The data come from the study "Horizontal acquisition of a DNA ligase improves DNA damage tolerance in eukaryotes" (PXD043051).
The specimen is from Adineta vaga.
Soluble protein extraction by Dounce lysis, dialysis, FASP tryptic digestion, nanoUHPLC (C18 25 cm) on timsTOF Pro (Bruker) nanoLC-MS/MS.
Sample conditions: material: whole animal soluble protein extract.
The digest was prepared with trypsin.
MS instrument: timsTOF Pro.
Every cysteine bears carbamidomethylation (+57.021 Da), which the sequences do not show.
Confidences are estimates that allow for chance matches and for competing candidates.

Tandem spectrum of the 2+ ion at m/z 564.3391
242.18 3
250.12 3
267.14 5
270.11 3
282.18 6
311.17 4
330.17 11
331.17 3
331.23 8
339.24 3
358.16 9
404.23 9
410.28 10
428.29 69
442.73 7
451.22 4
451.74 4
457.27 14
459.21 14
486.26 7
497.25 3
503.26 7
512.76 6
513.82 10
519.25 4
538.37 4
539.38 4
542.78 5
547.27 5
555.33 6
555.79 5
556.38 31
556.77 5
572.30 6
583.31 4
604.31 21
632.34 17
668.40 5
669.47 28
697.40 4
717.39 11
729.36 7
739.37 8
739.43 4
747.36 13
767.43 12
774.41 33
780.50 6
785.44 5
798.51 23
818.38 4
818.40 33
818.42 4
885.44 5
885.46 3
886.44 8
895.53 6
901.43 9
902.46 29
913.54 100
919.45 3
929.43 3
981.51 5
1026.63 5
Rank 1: unidentified
Precursor neutral mass: 1126.664 Da